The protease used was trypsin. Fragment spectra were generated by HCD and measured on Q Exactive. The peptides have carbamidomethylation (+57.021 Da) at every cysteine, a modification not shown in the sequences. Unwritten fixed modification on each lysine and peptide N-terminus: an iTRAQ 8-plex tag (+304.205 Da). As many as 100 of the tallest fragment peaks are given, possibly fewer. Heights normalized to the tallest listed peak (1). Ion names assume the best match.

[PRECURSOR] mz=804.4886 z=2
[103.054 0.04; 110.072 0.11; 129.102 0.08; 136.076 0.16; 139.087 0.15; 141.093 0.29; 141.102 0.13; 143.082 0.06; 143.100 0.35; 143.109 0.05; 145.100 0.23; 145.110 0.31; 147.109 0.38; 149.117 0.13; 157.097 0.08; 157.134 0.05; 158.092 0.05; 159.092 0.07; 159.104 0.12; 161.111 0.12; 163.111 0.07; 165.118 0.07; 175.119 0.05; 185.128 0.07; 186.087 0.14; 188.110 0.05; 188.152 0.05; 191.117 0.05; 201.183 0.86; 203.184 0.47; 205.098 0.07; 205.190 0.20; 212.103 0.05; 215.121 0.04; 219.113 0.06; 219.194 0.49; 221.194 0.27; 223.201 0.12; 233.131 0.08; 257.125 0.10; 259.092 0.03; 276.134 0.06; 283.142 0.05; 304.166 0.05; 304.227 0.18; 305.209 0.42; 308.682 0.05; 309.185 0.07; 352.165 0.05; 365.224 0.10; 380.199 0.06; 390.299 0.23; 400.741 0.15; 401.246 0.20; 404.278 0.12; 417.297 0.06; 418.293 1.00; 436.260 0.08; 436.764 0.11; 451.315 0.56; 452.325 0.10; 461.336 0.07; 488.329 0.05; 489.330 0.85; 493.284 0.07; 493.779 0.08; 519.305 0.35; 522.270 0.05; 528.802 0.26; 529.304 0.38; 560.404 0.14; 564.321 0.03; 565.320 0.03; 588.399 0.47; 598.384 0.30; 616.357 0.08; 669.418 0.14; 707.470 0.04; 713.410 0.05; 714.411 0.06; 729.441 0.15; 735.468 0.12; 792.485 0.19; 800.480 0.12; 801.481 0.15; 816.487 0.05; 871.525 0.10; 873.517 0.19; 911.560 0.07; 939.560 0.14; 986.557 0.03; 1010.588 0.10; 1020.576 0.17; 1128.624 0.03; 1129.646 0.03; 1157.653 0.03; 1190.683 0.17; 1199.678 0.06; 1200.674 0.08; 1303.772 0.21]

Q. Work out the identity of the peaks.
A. 451.315 is y1; 598.384 is y2; 669.418 is y3; 816.487 is y4; 873.517 is y5; 1020.576 is y6; 1190.683 is y8; 418.293 is b1; 489.330 is b2; 588.399 is b3; 735.468 is b4; 792.485 is b5; 939.560 is b6; 1010.588 is b7; 1157.653 is b8; 390.299 is a1; 461.336 is a2; 560.404 is a3; 707.470 is a4; 911.560 is a6; 276.134 is int(GFA); 352.165 is int(FGF); 305.209 is cleaved tag

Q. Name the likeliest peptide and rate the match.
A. IAVFGFAFK
Match probability: 99%

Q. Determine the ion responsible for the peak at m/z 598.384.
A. The peak at m/z 598.384 is the ion y2, which here means the last 2 residues (FK), charge 1+.

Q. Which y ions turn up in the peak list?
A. y1, y2, y3, y4, y5, y6 and y8.

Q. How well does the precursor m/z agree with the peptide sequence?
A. Taking 804.4921 as the calculated m/z, the error equals -4.4 ppm.